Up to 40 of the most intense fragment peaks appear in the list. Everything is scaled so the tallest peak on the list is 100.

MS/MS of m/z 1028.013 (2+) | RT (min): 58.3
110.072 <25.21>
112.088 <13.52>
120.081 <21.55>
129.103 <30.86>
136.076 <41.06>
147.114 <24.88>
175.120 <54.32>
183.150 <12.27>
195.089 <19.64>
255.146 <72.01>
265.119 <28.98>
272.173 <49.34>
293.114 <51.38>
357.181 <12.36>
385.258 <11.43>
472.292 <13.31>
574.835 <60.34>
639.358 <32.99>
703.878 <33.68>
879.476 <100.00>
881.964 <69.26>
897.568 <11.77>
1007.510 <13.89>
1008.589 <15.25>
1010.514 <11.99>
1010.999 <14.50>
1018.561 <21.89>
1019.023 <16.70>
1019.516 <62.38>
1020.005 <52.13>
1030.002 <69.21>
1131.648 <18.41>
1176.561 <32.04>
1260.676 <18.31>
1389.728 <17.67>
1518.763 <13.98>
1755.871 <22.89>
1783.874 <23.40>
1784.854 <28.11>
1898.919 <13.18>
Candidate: YELNEEELRPYFSLPR
Chance of being right: 0.99
Runners-up: -
Matched intensity: 65%
Precursor neutral mass: 2054.011 Da
Fragment matches: 175.12 [y1], 272.17 [y2], 385.26 [y3], 472.29 [y4], 879.48 [y7], 574.84 [y9^2], 639.36 [y10^2], 703.88 [y11^2], 881.96 [y14^2], 293.11 [b2], 1176.56 [b9], 1783.87 [b14], 255.15 [y2-NH3], 1018.56 [y8-NH3], 1260.68 [y10-NH3], 1389.73 [y11-NH3], 1518.76 [y12-NH3], 265.12 [a2], 1755.87 [a14], 357.18 [internal-ELN], 112.09 [imm. R-NH3], 120.08 [imm. F], 136.08 [imm. Y]

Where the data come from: Proteolysis was carried out with trypsin. Precursor fragmentation: HCD.